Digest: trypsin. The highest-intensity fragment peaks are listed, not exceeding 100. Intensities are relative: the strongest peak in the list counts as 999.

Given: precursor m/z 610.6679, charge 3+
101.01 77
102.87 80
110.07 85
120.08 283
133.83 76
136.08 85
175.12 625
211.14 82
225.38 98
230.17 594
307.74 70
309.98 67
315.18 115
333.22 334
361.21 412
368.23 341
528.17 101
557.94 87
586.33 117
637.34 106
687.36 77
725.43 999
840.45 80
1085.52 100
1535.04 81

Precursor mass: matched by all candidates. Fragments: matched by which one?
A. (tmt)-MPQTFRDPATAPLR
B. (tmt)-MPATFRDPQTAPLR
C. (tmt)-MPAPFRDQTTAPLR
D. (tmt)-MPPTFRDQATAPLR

(tmt)-MPQTFRDPATAPLR, candidate A.

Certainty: 0.99
Interpreted peaks: {"imm(F)": 120.08, "y1": 175.12, "internal PL": 211.14, "intact tag": 230.17, "a1": 333.22, "b1": 361.21, "y3-17": 368.23, "b3": 586.33, "b9^2": 637.34, "b4": 687.36, "y7": 725.43, "y8": 840.45}